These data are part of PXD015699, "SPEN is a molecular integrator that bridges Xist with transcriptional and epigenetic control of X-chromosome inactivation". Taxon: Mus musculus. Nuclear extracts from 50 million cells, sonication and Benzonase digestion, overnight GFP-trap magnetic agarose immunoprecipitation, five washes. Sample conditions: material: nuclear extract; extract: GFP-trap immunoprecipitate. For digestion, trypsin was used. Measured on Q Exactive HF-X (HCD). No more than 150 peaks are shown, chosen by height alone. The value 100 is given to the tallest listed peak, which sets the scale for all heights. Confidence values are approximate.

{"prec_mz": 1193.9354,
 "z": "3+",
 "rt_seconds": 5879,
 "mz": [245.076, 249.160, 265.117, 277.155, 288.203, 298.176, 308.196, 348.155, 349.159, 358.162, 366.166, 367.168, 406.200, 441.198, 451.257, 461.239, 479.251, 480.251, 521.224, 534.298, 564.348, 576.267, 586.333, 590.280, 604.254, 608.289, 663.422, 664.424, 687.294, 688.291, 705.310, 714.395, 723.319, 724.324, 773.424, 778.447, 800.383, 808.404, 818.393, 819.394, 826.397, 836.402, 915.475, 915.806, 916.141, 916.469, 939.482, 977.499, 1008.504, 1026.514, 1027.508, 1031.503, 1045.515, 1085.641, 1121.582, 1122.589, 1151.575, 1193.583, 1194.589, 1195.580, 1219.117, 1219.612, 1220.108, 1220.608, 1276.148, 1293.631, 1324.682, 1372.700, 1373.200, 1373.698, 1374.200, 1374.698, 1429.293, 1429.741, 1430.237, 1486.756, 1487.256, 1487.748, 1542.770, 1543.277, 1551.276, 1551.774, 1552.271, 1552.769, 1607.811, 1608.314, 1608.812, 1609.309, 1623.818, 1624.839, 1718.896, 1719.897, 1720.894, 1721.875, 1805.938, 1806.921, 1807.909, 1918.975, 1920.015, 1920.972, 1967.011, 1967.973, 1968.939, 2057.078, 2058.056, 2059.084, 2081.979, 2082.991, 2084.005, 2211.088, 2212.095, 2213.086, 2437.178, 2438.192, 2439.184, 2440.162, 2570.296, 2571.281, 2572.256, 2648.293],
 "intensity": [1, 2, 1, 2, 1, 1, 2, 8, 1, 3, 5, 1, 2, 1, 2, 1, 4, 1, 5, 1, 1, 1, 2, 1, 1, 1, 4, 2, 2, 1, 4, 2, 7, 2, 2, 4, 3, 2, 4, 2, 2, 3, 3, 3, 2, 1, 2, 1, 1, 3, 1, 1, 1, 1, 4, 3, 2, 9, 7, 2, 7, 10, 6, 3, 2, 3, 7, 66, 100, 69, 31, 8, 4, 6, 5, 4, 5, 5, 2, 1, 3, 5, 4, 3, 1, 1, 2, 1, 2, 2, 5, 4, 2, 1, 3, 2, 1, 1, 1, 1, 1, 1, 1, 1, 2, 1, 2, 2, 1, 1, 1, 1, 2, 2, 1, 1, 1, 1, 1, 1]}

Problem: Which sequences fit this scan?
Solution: TTYLEDLPPLPEYELSPSKLGDEVDDVYLIR
Est. probability: 0.98

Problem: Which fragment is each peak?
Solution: 245.08 is internal ED, 249.16 is internal YL-CO, 265.12 is internal TY, 277.16 is internal YL, 288.20 is y2, 298.18 is internal LSP, 308.20 is internal LPP, 348.16 is b3-H2O, 349.16 is b3-H2O iso1, 358.16 is internal LED, 366.17 is b3, 367.17 is b3 iso1, 406.20 is internal YLE, 451.26 is a4, 461.24 is b4-H2O, 479.25 is b4, 480.25 is b4 iso1, 521.22 is internal YLED, 564.35 is y4, 590.28 is b5-H2O, 608.29 is b5, 663.42 is y5, 664.42 is y5 iso1, 705.31 is b6-H2O, 723.32 is b6, 724.32 is b6 iso1, 778.45 is y6, 808.40 is a7, 818.39 is b7-H2O, 819.39 is b7-H2O iso1, 836.40 is b7, 1121.58 is y9, 1122.59 is y9 iso1, 1219.12 is y21 2+, 1219.61 is y21 2+ iso1, 1220.11 is y21 2+ iso2, 1220.61 is y21 2+ iso3, 1293.63 is y11, 1372.70 is y24 2+, 1373.20 is y24 2+ iso1, 1373.70 is y24 2+ iso2, 1374.20 is y24 2+ iso3, 1486.76 is y26 2+, 1487.26 is y26 2+ iso1, 1487.75 is y26 2+ iso2, 1542.77 is y27-NH3 2+, 1543.28 is y27-NH3 2+ iso1, 1551.28 is y27 2+, 1551.77 is y27 2+ iso1, 1552.27 is y27 2+ iso2, 1552.77 is y27 2+ iso3, 1607.81 is y28 2+, 1608.31 is y28 2+ iso1, 1608.81 is y28 2+ iso2, 1609.31 is y28 2+ iso3, 1718.90 is y15, 1719.90 is y15 iso1, 1720.89 is y15 iso2, 1805.94 is y16, 1918.98 is y17, 2211.09 is y19, 2212.10 is y19 iso1, 2213.09 is y19 iso2, 2437.18 is y21, 2438.19 is y21 iso1, 2439.18 is y21 iso2, 2570.30 is b23-H2O, 2571.28 is b23-H2O iso1

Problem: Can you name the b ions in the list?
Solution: b3, b4, b5, b6 and b7.